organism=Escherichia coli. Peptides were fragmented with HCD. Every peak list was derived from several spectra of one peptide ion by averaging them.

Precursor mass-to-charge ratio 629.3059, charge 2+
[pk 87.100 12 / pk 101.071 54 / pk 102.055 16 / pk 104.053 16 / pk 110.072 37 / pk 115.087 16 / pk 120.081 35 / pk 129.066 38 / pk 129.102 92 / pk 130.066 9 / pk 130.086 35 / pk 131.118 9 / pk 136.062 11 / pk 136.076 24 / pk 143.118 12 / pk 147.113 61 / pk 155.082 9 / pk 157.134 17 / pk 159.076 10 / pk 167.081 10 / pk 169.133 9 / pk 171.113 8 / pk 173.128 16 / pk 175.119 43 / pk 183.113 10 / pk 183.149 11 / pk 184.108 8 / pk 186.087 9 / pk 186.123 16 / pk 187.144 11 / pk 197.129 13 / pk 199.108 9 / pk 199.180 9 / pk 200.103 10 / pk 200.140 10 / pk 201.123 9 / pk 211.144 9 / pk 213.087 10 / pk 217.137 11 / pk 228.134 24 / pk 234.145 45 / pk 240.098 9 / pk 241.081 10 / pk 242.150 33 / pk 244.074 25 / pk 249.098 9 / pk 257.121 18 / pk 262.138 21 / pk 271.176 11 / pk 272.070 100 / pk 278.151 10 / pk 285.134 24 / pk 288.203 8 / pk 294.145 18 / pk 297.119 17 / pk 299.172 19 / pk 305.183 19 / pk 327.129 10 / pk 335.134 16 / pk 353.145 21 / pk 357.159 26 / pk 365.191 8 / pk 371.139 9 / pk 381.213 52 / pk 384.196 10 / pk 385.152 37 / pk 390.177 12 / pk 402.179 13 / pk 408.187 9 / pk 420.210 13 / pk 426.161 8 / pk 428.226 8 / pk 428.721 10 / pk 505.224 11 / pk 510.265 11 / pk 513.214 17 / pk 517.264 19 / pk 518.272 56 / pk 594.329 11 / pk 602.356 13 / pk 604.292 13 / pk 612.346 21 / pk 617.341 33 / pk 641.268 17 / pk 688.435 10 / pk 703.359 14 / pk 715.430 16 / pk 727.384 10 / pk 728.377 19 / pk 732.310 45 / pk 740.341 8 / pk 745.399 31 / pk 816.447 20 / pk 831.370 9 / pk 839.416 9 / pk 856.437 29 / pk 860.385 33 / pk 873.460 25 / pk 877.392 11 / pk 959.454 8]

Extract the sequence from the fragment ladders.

Precursor neutral mass is 1256.597 Da (m/z 629.3059, charge state 2+).

The y ladder begins at 19.018 (water plus a proton) and is read from the C-terminus:
y1 147.113: +128.095 = K
y2 234.145: +87.032 = S
y3 381.213: +147.068 = F
y4 518.272: +137.059 = H
y5 617.341: +99.069 = V
y6 745.399: +128.058 = Q
y7 873.460: +128.061 = Q
Spacing between the final y ion and MH+: 384.14 = an open gap

Stepping through the b ions from the N-terminus, beginning from a proton (1.007):
b? 272.070: +271.063 = an open gap
b? 385.152: +113.082 = L/I
b? 513.214: +128.062 = Q
b? 641.268: +128.054 = Q
b? 740.341: +99.073 = V
b? 877.392: +137.051 = H
MH+ minus water minus the last b ion: 362.20 = an open gap

Together the steps give <271.063>LQQVHFSK, with each open stretch written as its mass. L is written for L/I.

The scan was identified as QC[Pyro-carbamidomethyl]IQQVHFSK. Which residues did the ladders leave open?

271.063 Da is QC[Pyro-carbamidomethyl], whose residues add up to 271.063.
Peptide mass: 1256.597 Da (calculated).

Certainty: firm
What each peak is: 101.07 -> a1 | 110.07 -> H immonium | 120.08 -> F immonium | 129.10 -> y1-H2O | 130.09 -> y1-NH3 | 147.11 -> y1 | 200.14 -> int(QV-CO) | 228.13 -> int(QV) | 234.15 -> y2 | 242.15 -> int(IQ) | 244.07 -> a2 | 257.12 -> int(QQ) | 272.07 -> b2 | 285.13 -> int(HF) | 357.16 -> a3 | 365.19 -> int(QVH) | 381.21 -> y3 | 385.15 -> b3 | 428.23 -> y7-H2O(2+) | 428.72 -> y7-NH3(2+) | 513.21 -> b4 | 518.27 -> y4 | 617.34 -> y5 | 641.27 -> b5 | 727.38 -> y6-H2O | 728.38 -> y6-NH3 | 740.34 -> b6 | 745.40 -> y6 | 856.44 -> y7-NH3 | 873.46 -> y7 | 877.39 -> b7